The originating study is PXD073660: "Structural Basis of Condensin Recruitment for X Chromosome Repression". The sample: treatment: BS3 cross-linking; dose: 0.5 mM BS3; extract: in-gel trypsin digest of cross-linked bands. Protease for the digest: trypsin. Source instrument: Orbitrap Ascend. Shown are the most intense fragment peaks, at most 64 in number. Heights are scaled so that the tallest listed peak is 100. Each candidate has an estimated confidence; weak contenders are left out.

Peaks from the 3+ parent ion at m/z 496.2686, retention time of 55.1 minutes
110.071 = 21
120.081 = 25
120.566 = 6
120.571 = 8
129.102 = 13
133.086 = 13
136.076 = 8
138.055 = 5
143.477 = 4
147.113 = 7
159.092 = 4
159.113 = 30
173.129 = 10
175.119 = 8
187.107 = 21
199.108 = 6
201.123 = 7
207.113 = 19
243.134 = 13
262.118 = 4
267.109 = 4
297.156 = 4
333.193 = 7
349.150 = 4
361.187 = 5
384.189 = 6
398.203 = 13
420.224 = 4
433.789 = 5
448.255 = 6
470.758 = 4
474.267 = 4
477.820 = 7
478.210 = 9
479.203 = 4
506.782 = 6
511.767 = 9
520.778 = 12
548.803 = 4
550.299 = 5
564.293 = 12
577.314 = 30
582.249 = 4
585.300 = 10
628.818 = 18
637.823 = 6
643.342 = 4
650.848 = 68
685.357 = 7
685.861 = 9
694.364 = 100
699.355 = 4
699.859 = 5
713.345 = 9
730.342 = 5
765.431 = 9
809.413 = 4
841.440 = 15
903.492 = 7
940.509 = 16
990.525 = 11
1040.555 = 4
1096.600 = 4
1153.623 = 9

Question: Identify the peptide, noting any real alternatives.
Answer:
- VSFGGVVKDSLHEL (secure, 99%)

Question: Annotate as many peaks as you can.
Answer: 398.203 (y3); 713.345 (y6); 841.440 (y7); 940.509 (y8); 470.758 (y8++); 1096.600 (y10); 548.803 (y10++); 1153.623 (y11); 577.314 (y11++); 650.848 (y12++); 694.364 (y13++); 187.107 (b2); 243.134 (y2-H2O); 685.357 (y13-H2O++); 159.113 (a2); 173.129 (SL-CO internal); 201.123 (SL internal); 262.118 (FGG internal); 267.109 (HE internal); 349.150 (SFGG internal); 361.187 (FGGV internal); 110.071 (immonium H); 120.081 (immonium F); 685.861 (y13-H2O++ isotope)

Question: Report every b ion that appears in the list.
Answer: b2.

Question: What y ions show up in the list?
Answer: y3, y6, y7, y8, y10, y11, y12 and y13.